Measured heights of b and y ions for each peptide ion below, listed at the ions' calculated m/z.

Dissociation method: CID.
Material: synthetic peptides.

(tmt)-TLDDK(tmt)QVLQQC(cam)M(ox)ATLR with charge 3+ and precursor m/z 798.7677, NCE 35
860.974, 999 y12 2+
559.329, 799 b3
629.874, 799 b7 2+
674.356, 799 b4
686.416, 599 b8 2+
750.445, 599 b9 2+
580.340, 400 b6 2+
767.354, 400 y6
918.487, 400 y13 2+
814.475, 200 b10 2+
1110.592, 200 b15 2+

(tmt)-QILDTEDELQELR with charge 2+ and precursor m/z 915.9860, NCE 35
699.424, 999 b4
1132.548, 899 y9
787.431, 709 y6
1044.541, 579 b7
1360.659, 320 y11
358.229, 300 b1
1473.743, 280 y12
471.313, 270 b2
1247.575, 260 y10
1173.584, 250 b8
658.388, 220 y5
584.397, 200 b3
1543.769, 180 b11
902.458, 140 y7
1286.668, 120 b9
929.514, 100 b6
1656.853, 90 b12
288.203, 80 y2
800.472, 80 b5
1414.726, 80 b10
1031.500, 70 y8
545.304, 30 y4
417.246, 20 y3

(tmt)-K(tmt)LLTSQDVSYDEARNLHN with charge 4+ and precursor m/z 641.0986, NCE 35
764.758, 999 b16 3+
727.063, 539 b15 3+
622.884, 509 b7 2+
810.444, 170 b17 3+
672.419, 150 b8 2+
854.980, 110 b11 2+
715.935, 100 b9 2+
716.826, 90 y12 2+
919.501, 80 b12 2+
609.779, 70 y10 2+
407.302, 60 b3 2+
549.917, 60 y14 3+
565.371, 60 b6 2+
659.313, 60 y11 2+
689.049, 60 b14 3+
874.895, 60 y15 2+
566.263, 50 y9 2+
1090.092, 50 b15 2+
427.217, 40 y7 2+
457.826, 40 b4 2+
497.247, 40 y4
587.428, 40 b1
270.120, 30 y2
350.760, 30 b2 2+
362.696, 30 y6 2+
501.342, 30 b5 2+
621.294, 30 y16 3+
724.385, 30 y6
797.466, 30 b10 2+
968.454, 30 y8
1146.634, 30 b16 2+
478.220, 20 y12 3+
520.906, 20 y13 3+
583.599, 20 y15 3+
824.372, 20 y14 2+
853.427, 20 y7
294.218, 10 b1 2+
484.731, 10 y8 2+
653.348, 10 y5
700.512, 10 b2
780.856, 10 y13 2+
1218.550, 10 y10

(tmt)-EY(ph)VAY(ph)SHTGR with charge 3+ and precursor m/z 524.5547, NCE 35
485.711, 999 y8 2+
772.348, 939 b4
400.658, 699 y6 2+
557.279, 649 y5
436.177, 490 y7 2+
470.247, 490 y4
333.188, 480 y3
701.311, 470 b3
175.119, 380 y1
699.273, 340 b9 2+
279.143, 280 y5 2+
670.762, 240 b8 2+
602.242, 230 b2
800.309, 220 y6
1015.378, 210 b5
359.213, 190 b1
232.140, 170 y2
620.238, 170 b7 2+
235.627, 130 y4 2+
607.226, 110 y9 2+
871.346, 60 y7
1102.410, 50 b6
970.414, 40 y8

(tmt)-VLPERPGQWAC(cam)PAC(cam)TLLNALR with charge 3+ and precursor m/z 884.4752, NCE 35
1105.552, 999 y19 2+
1162.094, 819 y20 2+
1128.619, 444 y10
762.403, 375 b11 2+
992.504, 333 y17 2+
976.987, 305 b15 2+
442.323, 291 b2
1033.529, 250 b16 2+
1106.652, 236 b8
329.239, 208 b1
846.448, 194 b13 2+
1090.071, 194 b17 2+
1182.611, 194 b19 2+
668.418, 180 b4
1288.650, 153 y11
682.388, 139 b10 2+
960.530, 125 y8
800.499, 111 y7
926.463, 111 b14 2+
1147.093, 111 b18 2+
1239.153, 111 b20 2+
586.367, 97 y5
1359.687, 97 y12
473.283, 83 y4
646.869, 83 b9 2+
699.451, 83 y6
824.519, 83 b5
412.763, 69 b5 2+
553.830, 55 b8 2+
564.813, 55 y10 2+
865.927, 55 y15 2+
1031.567, 55 y9
1363.768, 55 b10
359.240, 42 y3
489.800, 42 b7 2+
644.829, 42 y11 2+
810.930, 42 b12 2+
914.453, 42 y16 2+
978.593, 42 b7
1057.025, 42 y18 2+
1523.799, 42 b11
1545.766, 42 y13
1827.899, 42 y16
400.753, 28 y7 2+
516.287, 28 y9 2+
680.347, 28 y12 2+
837.416, 28 y14 2+
461.290, 14 b6 2+
773.387, 14 y13 2+
921.572, 14 b6
1292.731, 14 b9

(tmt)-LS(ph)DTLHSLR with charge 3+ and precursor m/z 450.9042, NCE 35
256.651, 999 y4 2+
512.294, 793 y4
375.235, 571 y3
625.378, 333 y5
488.739, 206 b6 2+
421.230, 190 y7 2+
726.426, 95 y6
175.119, 63 y1
288.203, 63 y2
510.253, 48 b2
343.254, 16 b1
532.255, 16 b7 2+
839.411, 16 b5

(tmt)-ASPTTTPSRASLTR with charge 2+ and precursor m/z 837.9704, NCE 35
750.915, 999 b13 2+
1500.822, 941 b13
388.239, 871 b2
788.435, 790 b6
687.387, 697 b5
644.354, 581 y12 2+
301.207, 488 b1
547.320, 441 y5
1287.702, 325 y12
887.506, 314 y8
700.391, 302 b12 2+
790.453, 290 y7
586.340, 267 b4
1128.621, 267 b9
643.849, 197 b11 2+
476.283, 174 y4
988.553, 174 y9
1374.734, 163 y13
564.814, 151 b9 2+
389.251, 128 y3
1399.774, 128 b12
972.520, 116 b8
1089.601, 105 y10
600.333, 93 b10 2+
1199.658, 93 b10
1286.690, 81 b11
276.167, 58 y2
703.421, 58 y6
485.292, 35 b3
545.304, 35 y10 2+
1190.649, 35 y11
395.730, 23 y7 2+
595.828, 23 y11 2+
885.488, 23 b7
494.780, 12 y9 2+